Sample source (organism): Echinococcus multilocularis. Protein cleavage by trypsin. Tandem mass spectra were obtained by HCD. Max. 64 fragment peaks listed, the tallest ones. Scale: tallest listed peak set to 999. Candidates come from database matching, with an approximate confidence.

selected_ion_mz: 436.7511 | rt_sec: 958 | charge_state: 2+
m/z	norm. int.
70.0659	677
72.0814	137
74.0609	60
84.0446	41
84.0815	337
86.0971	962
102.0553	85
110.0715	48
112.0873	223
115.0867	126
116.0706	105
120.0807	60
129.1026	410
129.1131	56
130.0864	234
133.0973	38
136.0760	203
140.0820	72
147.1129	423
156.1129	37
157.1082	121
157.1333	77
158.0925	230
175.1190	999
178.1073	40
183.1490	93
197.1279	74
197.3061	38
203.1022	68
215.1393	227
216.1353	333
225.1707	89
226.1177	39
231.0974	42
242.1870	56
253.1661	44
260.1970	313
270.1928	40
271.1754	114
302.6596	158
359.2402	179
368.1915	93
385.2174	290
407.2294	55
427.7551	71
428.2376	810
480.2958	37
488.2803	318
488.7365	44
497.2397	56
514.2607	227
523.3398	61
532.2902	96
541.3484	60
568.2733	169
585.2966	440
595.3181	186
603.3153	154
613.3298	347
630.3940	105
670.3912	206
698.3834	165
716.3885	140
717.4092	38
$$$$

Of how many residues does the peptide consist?
Residues: 7.

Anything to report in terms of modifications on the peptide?
No, none to report.

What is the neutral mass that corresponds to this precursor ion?
The neutral mass is 871.488 Da, from (m/z − 1.00728) × 2.

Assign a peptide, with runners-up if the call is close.
RLDEAIR [99%]

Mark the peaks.
175.12 (y1), 359.24 (y3), 488.28 (y4), 603.32 (y5), 716.39 (y6), 270.19 (b2), 385.22 (b3), 514.26 (b4), 585.30 (b5), 698.38 (b6), 157.11 (y1-18), 158.09 (y1-17), 271.18 (y2-17), 253.17 (b2-17), 368.19 (b3-17), 497.24 (b4-17), 568.27 (b5-17), 129.11 (a1), 670.39 (a6), 428.24 (precursor-17(2+)), 84.04 (imm. E-18), 86.10 (imm. L/I), 102.06 (imm. E), 112.09 (imm. R-17)

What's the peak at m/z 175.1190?
The ion at m/z 175.1190 is y1, corresponding to the last residue (R), charge 1+.

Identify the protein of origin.
Tropomyosin (EmuJ_000787700, A0A068Y6X9), residues 186 to 192.

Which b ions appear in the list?
b2, b3, b4, b5 and b6.